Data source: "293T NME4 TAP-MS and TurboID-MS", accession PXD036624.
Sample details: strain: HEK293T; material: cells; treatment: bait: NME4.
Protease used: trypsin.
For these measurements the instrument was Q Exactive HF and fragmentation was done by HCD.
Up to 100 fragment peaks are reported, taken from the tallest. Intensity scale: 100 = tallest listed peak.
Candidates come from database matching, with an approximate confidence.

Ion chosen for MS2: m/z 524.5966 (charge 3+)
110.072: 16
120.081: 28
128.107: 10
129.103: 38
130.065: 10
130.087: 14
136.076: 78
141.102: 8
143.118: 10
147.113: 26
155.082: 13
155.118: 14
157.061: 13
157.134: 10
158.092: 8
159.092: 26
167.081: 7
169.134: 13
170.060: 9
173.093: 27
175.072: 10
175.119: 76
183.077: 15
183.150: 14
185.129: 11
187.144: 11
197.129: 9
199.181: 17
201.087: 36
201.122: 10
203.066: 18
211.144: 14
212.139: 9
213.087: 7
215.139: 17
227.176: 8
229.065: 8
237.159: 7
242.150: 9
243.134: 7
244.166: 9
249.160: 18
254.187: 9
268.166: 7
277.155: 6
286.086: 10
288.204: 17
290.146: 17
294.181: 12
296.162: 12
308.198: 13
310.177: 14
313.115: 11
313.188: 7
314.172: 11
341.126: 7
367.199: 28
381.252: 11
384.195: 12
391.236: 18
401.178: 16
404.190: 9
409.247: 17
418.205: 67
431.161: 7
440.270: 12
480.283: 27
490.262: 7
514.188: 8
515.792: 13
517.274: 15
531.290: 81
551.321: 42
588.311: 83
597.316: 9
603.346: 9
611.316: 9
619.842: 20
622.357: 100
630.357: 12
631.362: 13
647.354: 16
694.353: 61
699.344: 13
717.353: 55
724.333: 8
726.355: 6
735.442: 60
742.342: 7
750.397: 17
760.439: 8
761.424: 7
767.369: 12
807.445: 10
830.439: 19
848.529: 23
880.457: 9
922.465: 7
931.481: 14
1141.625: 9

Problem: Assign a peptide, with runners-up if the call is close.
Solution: SDMPPLTLEGIQDR [99%]

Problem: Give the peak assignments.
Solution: 158.09 = y1-NH3 | 175.07 = a2 | 175.12 = y1 | 203.07 = b2 | 290.15 = y2 | 308.20 = PPL internal | 401.18 = y3-NH3 | 409.25 = PPLT internal | 418.21 = y3 | 431.16 = b4 | 531.29 = y4 | 588.31 = y5 | 619.84 = y11++ | 699.34 = y6-H2O | 717.35 = y6 | 724.33 = b7-H2O | 742.34 = b7 | 830.44 = y7 | 931.48 = y8 | 1141.63 = y10